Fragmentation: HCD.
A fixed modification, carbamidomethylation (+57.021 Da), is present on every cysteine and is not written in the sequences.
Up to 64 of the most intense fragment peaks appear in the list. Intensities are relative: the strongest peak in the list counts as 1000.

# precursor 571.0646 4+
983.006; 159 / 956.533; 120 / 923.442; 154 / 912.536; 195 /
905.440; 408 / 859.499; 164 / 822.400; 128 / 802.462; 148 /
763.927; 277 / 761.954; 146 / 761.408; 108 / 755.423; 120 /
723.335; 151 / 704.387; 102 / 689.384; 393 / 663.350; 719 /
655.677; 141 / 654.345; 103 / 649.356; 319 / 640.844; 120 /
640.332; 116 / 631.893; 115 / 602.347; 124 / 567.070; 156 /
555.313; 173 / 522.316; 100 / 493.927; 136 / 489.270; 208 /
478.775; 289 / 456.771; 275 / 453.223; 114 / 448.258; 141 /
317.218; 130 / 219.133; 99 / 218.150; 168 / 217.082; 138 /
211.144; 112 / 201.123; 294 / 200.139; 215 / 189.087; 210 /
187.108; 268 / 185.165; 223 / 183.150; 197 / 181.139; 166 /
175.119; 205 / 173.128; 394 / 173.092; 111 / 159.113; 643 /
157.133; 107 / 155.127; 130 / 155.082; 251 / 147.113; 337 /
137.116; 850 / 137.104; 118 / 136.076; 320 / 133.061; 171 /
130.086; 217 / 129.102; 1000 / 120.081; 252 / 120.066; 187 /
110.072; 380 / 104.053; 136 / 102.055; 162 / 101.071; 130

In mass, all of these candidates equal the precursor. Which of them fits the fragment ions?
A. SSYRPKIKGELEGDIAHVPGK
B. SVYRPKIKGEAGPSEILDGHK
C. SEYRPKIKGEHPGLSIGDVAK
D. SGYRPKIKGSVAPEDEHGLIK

SEYRPKIKGEHPGLSIGDVAK, option C. The b and y ion matches total 1 for A, 2 for B, 19 for C and 4 for D.

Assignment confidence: firm, 99%
Fragment annotation: 102.055 -> imm E; 110.072 -> imm H; 129.102 -> y1-H2O+; 130.086 -> y1-NH3+; 136.076 -> imm Y; 147.113 -> y1+; 155.082 -> PG internal; 159.113 -> y3++; 189.087 -> a2+; 200.139 -> y2-H2O+; 201.123 -> y2-NH3+; 217.082 -> b2+; 218.150 -> y2+; 317.218 -> y3+; 478.775 -> y10++; 489.270 -> y5+; 493.927 -> b13+++; 602.347 -> y6+; 640.332 -> y13++; 654.345 -> b11-H2O++; 655.677 -> b18+++; 663.350 -> b11++; 689.384 -> y7+; 704.387 -> y14++; 761.408 -> b6+; 802.462 -> y8+; 859.499 -> y9+; 956.533 -> y10+; 983.006 -> b18++